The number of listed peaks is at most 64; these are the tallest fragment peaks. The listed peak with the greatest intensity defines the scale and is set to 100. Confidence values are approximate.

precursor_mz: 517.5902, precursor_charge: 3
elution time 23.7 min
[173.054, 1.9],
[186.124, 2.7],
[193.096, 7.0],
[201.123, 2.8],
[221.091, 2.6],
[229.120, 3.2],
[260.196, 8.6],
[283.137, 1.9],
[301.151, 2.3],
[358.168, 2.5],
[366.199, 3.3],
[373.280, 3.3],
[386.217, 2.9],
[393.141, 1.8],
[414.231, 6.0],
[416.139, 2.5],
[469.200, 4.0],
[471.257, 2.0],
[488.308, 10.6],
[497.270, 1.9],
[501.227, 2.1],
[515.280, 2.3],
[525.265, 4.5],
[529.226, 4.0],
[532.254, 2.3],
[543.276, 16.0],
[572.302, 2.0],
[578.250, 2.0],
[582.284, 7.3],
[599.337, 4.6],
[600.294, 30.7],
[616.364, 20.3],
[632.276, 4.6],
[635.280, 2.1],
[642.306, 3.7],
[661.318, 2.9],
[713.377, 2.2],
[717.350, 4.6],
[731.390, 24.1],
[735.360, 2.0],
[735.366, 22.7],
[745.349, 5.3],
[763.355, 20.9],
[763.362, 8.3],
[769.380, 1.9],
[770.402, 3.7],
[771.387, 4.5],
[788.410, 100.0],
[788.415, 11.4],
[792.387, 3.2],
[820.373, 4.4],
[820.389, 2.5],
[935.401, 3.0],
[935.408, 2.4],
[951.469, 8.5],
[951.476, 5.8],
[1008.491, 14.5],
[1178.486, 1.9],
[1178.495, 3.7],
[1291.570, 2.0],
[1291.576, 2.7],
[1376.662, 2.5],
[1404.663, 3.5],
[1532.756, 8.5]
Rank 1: GKDIEGYGDQDLLK
Reliability: tentative
Not ruled out: GKDLEGYGDQDILK (tentative)
Mass alone cannot separate the I and L versions.
Annotation under the best match:
[173.054, 1.9] <int GD>,
[186.124, 2.7] <b(2)>,
[193.096, 7.0] <int GY-CO>,
[201.123, 2.8] <int DI-CO>,
[221.091, 2.6] <int GY>,
[229.120, 3.2] <int DI>,
[260.196, 8.6] <y(2)>,
[283.137, 1.9] <b(3)-H2O>,
[301.151, 2.3] <b(3)>,
[358.168, 2.5] <none>,
[366.199, 3.3] <y(6)++>,
[373.280, 3.3] <y(3)>,
[386.217, 2.9] <none>,
[393.141, 1.8] <int GYGD>,
[414.231, 6.0] <b(4)>,
[416.139, 2.5] <int GDQD>,
[469.200, 4.0] <none>,
[471.257, 2.0] <none>,
[488.308, 10.6] <y(4)>,
[497.270, 1.9] <none>,
[501.227, 2.1] <none>,
[515.280, 2.3] <a(5)>,
[525.265, 4.5] <b(5)-H2O>,
[529.226, 4.0] <none>,
[532.254, 2.3] <none>,
[543.276, 16.0] <b(5)>,
[572.302, 2.0] <a(6)>,
[578.250, 2.0] <none>,
[582.284, 7.3] <b(6)-H2O>,
[599.337, 4.6] <y(5)-NH3>,
[600.294, 30.7] <b(6)>,
[616.364, 20.3] <y(5)>,
[632.276, 4.6] <none>,
[635.280, 2.1] <none>,
[642.306, 3.7] <none>,
[661.318, 2.9] <none>,
[713.377, 2.2] <y(6)-H2O>,
[717.350, 4.6] <none>,
[731.390, 24.1] <y(6)>,
[735.360, 2.0] <none>,
[735.366, 22.7] <a(7)>,
[745.349, 5.3] <b(7)-H2O>,
[763.355, 20.9] <none>,
[763.362, 8.3] <b(7)>,
[769.380, 1.9] <none>,
[770.402, 3.7] <y(7)-H2O>,
[771.387, 4.5] <y(7)-NH3>,
[788.410, 100.0] <none>,
[788.415, 11.4] <y(7)>,
[792.387, 3.2] <a(8)>,
[820.373, 4.4] <none>,
[820.389, 2.5] <b(8)>,
[935.401, 3.0] <none>,
[935.408, 2.4] <b(9)>,
[951.469, 8.5] <none>,
[951.476, 5.8] <y(8)>,
[1008.491, 14.5] <y(9)>,
[1178.486, 1.9] <none>,
[1178.495, 3.7] <b(11)>,
[1291.570, 2.0] <none>,
[1291.576, 2.7] <b(12)>,
[1376.662, 2.5] <a(13)>,
[1404.663, 3.5] <b(13)>,
[1532.756, 8.5] <none>

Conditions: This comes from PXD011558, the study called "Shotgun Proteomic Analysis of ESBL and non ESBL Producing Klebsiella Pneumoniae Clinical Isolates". The sample was prepared from Klebsiella pneumoniae subsp. pneumoniae KP5-1. The proteins underwent trypsin digestion. The measurements were made on TripleTOF 5600.